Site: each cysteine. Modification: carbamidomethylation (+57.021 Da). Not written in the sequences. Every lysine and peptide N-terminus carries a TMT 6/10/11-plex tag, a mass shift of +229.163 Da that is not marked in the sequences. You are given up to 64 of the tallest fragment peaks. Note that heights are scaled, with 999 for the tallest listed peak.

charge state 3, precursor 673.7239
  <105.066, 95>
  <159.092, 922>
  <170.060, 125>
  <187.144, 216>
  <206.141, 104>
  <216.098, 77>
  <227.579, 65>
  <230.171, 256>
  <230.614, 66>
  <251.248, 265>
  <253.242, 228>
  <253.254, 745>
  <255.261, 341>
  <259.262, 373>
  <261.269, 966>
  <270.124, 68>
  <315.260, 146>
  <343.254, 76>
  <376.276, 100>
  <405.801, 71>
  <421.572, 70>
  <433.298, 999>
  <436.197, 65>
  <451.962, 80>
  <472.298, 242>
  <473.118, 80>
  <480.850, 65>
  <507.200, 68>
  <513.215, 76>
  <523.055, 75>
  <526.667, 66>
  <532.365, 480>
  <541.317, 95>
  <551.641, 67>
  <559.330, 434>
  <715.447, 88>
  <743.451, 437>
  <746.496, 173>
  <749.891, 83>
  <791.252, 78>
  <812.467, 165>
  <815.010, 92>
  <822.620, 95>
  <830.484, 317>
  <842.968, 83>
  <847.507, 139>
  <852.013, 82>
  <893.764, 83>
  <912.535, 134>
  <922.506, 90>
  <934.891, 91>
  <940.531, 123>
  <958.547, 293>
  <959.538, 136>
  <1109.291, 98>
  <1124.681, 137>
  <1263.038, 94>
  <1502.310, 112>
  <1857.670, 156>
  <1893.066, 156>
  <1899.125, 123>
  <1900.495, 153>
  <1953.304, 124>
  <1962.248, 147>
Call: LESLASQWETLVGK - 0.99
Calculated monoisotopic mass: 2018.1454 Da; Precursor mass error: +2.2 ppm; Cleavages seen: 10 of 13; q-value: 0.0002; Precursor neutral mass: 2018.150 Da; Residues whose order the peaks leave open: L4-A5, W8-E9, T10-L11
Peaks accounted for: imm(W) at 159.092, internal-SQ at 216.098, intact tag at 230.171, a1 at 315.260, b1 at 343.254, y1 at 376.276, y2 at 433.298, b2 at 472.298, y3 at 532.365, b3-H2O at 541.317, b3 at 559.330, b5 at 743.451, y5 at 746.496, b6-H2O at 812.467, b6 at 830.484, b7-H2O at 940.531, b7 at 958.547

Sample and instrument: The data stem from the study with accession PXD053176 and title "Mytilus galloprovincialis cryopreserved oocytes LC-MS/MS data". Taxonomy: Mytilus galloprovincialis. Recorded for this sample: material: oocytes; multiplexed conditions: seawater control, DMSO 1.5 M, ethylene glycol 1.5 M, each cryoprotectant with flash freezing or monitored slow freezing; fraction: 7. Digestion of the proteins employed trypsin. The instrument was LTQ Orbitrap Elite.